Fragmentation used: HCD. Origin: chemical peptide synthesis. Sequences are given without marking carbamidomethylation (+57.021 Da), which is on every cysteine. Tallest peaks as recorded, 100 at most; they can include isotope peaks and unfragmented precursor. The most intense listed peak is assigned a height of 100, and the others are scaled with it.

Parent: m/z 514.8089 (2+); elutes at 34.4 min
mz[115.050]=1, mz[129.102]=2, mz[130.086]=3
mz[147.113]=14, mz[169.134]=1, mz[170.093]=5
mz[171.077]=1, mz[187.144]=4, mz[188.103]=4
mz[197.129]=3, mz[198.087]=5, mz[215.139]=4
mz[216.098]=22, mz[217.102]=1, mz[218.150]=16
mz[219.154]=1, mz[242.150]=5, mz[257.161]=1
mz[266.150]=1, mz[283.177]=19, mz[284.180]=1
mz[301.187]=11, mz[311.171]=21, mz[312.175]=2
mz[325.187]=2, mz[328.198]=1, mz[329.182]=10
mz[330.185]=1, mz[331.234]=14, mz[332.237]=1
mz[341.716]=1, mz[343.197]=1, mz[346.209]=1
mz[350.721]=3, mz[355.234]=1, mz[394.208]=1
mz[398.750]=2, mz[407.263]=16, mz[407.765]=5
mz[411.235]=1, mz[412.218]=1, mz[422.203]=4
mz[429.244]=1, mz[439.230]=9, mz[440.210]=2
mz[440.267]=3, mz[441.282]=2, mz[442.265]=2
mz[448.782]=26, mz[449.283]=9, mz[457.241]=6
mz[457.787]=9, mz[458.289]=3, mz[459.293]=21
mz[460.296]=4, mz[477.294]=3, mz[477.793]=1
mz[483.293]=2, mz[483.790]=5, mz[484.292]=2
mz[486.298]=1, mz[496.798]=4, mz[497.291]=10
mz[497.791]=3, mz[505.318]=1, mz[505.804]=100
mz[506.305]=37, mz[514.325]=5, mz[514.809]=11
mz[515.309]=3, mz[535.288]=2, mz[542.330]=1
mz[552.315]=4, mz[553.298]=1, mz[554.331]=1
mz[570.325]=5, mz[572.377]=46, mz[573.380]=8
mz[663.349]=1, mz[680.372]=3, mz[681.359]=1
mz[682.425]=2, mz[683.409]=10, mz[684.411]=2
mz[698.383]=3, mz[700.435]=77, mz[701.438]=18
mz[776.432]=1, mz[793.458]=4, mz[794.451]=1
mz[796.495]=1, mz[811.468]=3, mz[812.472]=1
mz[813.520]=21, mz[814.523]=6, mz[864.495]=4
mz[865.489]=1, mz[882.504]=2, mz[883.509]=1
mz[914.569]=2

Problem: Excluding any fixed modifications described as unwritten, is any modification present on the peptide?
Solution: No.

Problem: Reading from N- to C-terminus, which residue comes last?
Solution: K, that is, lysine.

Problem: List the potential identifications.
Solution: GGTLQIQLAK
Confidence: 0.99

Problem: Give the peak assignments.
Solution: {"147.11": "y1+", "218.15": "y2+", "331.23": "y3+", "459.29": "y4+", "572.38": "y5+", "700.44": "y6+", "350.72": "y6++", "813.52": "y7+", "407.26": "y7++", "914.57": "y8+", "457.79": "y8++", "486.30": "y9++", "115.05": "b2+", "216.10": "b3+", "329.18": "b4+", "457.24": "b5+", "570.33": "b6+", "698.38": "b7+", "811.47": "b8+", "882.50": "b9+", "129.10": "y1-H2O+", "130.09": "y1-NH3+", "441.28": "y4-H2O+", "442.27": "y4-NH3+", "683.41": "y6-NH3+", "796.50": "y7-NH3+", "398.75": "y7-NH3++", "448.78": "y8-H2O++", "477.29": "y9-H2O++", "198.09": "b3-H2O+", "311.17": "b4-H2O+", "439.23": "b5-H2O+", "440.21": "b5-NH3+", "552.32": "b6-H2O+", "553.30": "b6-NH3+", "680.37": "b7-H2O+", "681.36": "b7-NH3+", "793.46": "b8-H2O+", "864.50": "b9-H2O+", "188.10": "a3+", "301.19": "a4+", "429.24": "a5+", "542.33": "a6+", "505.80": "prec-H2O++", "514.81": "prec++", "187.14": "int(TL-CO)", "197.13": "int(TL-H2O)", "215.14": "int(TL)", "242.15": "int(LQ)", "325.19": "int(TLQ-H2O)", "343.20": "int(TLQ)", "355.23": "int(LQI)", "483.29": "int(LQIQ)", "217.10": "b3+ M+1", "219.15": "y2+ M+1", "312.18": "b4-H2O+ M+1", "330.19": "b4+ M+1", "332.24": "y3+ M+1", "407.77": "y7++ M+1", "449.28": "y8-H2O++ M+1", "458.29": "y8++ M+1", "460.30": "y4+ M+1", "477.79": "y9-H2O++ M+1", "506.31": "prec-H2O++ M+1", "515.31": "prec++ M+1", "573.38": "y5+ M+1", "684.41": "y6-NH3+ M+1", "701.44": "y6+ M+1", "812.47": "b8+ M+1", "814.52": "y7+ M+1", "883.51": "b9+ M+1"}

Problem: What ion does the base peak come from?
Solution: The ion at m/z 505.804 is prec-H2O++, corresponding to the whole peptide after loss of water.

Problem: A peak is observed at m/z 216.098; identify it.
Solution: The ion b3+ gives the peak at m/z 216.098; it corresponds to the first 3 residues (GGT), charge 1+.

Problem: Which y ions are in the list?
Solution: y1, y2, y3, y4, y5, y6, y7, y8 and y9.

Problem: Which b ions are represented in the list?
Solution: b2, b3, b4, b5, b6, b7, b8 and b9.